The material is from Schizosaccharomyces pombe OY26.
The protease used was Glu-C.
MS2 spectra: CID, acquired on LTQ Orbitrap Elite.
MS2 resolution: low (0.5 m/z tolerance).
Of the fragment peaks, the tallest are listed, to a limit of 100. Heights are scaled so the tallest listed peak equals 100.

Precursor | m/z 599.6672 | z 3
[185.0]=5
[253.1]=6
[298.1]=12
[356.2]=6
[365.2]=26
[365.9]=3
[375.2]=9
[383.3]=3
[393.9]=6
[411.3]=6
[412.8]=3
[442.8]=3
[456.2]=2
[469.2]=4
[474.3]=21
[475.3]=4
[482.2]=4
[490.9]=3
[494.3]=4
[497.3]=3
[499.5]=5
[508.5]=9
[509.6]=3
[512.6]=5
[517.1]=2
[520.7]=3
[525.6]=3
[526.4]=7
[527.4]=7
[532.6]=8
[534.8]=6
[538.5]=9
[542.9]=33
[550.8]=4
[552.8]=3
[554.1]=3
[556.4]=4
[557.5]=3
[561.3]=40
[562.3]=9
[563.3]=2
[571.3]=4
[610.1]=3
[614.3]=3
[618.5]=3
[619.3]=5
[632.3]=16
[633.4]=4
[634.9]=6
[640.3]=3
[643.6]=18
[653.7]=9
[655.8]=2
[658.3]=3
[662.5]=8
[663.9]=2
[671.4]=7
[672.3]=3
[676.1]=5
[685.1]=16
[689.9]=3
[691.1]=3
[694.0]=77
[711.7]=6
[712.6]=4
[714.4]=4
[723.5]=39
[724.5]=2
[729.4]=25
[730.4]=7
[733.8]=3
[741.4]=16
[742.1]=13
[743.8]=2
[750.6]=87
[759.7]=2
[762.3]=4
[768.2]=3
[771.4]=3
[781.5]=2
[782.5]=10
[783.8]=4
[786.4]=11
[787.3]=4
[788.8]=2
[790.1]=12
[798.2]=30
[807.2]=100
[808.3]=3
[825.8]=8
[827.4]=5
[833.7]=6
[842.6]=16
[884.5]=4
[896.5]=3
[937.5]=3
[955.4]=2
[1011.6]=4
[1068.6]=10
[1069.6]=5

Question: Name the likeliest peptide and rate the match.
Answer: LAILTKAANDGPASVRAE [0.99]

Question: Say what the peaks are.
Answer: b3 at 298.1; y7^2 at 365.2; y3 at 375.2; b4 at 411.3; y4-H2O at 456.2; y4 at 474.3; y4 13C at 475.3; b5-H2O at 494.3; y10^2 at 508.5; y16^3 at 538.5; y5 at 561.3; y5 13C at 562.3; y6-H2O at 614.3; y6 at 632.3; y6 13C at 633.4; b6 at 640.3; y13^2 at 643.6; y14^2 at 694.0; y7 at 729.4; y7 13C at 730.4; y15-H2O^2 at 741.4; y15^2 at 750.6; b8 at 782.5; y8 at 786.4; y8 13C at 787.3; b16^2 at 790.1; y16^2 at 807.2; y17^2 at 842.6; b9 at 896.5; b10 at 1011.6; b11 at 1068.6; b11 13C at 1069.6

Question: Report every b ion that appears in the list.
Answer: b3, b4, b6, b8, b9, b10, b11 and b16.

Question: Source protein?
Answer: Probable 5-methyltetrahydropteroyltriglutamate--homocysteine methyltransferase (met26, Q9UT19), residues 364 to 381.

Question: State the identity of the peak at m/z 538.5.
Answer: At m/z 538.5 the ion is y16^3, which denotes the last 16 residues (ILTKAANDGPASVRAE), charge 3+.